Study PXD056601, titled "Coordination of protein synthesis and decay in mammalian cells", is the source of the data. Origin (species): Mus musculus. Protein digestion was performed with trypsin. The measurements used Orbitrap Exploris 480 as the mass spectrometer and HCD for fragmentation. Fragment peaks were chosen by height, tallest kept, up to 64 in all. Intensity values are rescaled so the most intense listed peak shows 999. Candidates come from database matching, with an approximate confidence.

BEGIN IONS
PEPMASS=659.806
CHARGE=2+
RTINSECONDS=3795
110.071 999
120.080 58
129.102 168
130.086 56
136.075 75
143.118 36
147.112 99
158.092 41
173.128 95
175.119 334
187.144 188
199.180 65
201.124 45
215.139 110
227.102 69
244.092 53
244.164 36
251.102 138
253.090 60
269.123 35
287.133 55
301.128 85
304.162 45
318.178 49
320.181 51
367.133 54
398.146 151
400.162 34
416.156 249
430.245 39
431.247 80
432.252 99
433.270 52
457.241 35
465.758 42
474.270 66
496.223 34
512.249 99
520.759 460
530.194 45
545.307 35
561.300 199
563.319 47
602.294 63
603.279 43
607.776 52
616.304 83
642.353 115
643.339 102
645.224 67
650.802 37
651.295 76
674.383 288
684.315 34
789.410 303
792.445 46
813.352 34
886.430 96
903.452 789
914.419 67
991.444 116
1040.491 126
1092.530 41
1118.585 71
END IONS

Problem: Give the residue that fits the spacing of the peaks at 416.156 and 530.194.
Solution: The residue matching the gap of 114.038 is asparagine (N), residue mass 114.043.

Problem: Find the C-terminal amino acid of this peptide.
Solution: R, that is, arginine.

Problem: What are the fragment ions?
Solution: 175.119 = y1; 304.162 = y2; 474.270 = y4; 561.300 = y5; 674.383 = y6; 789.410 = y7; 903.452 = y8; 520.759 = y9(2+); 602.294 = y10(2+); 416.156 = b3; 530.194 = b4; 645.224 = b5; 158.092 = y1-NH3; 287.133 = y2-NH3; 457.241 = y4-NH3; 886.430 = y8-NH3; 512.249 = y9-NH3(2+); 398.146 = b3-H2O; 251.102 = a2; 650.802 = precursor-H2O(2+); 651.295 = precursor-NH3(2+); 173.128 = int LS-CO; 201.124 = int LS; 301.128 = int YH; 367.133 = int HND; 110.071 = Imm-H; 136.075 = Imm-Y

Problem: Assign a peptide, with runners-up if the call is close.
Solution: DYHNDLSAVER
Probability: 99%

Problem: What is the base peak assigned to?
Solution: At m/z 110.071: Imm-H, corresponding to the immonium ion of histidine.

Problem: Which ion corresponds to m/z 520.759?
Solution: The ion y9(2+) accounts for m/z 520.759: the last 9 residues (HNDLSAVER), charge 2+.